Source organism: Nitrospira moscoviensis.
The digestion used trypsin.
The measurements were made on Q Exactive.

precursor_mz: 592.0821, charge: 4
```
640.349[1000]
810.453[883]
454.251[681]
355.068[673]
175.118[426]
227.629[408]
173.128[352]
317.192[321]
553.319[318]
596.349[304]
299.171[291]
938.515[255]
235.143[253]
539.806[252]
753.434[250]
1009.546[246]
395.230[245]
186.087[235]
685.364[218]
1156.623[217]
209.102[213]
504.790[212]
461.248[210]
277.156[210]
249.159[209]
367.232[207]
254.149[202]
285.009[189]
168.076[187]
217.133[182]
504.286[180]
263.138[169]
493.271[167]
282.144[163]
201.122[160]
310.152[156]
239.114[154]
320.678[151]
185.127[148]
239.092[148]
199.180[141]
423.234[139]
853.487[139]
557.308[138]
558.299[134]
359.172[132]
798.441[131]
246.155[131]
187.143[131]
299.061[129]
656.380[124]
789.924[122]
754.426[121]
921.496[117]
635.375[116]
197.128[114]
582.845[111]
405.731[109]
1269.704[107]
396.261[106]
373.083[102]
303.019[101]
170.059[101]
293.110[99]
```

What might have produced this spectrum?
* QGLLYVITHAIFAQGLSVHAAR [99%]

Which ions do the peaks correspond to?
175.118: y1
246.155: y2
317.192: y3
454.251: y4
227.629: y4++
553.319: y5
640.349: y6
320.678: y6++
753.434: y7
810.453: y8
405.731: y8++
938.515: y9
1009.546: y10
1156.623: y11
1269.704: y12
493.271: y14+++
789.924: y15++
186.087: b2
299.171: b3
921.496: y9-NH3
461.248: y9-NH3++
168.076: b2-H2O
282.144: b3-NH3
395.230: b4-NH3
557.308: b5-H2O
656.380: b6-H2O
504.286: b9-H2O++
539.806: b10-H2O++
596.349: b11-H2O++
173.128: internal-LS-CO
185.127: internal-AI
201.122: internal-LS
209.102: internal-HA
235.143: internal-YV-CO
239.114: internal-TH
249.159: internal-LY-CO
263.138: internal-YV
277.156: internal-LY
310.152: internal-THA
423.234: internal-ITHA
504.790: b9-H2O++ isotope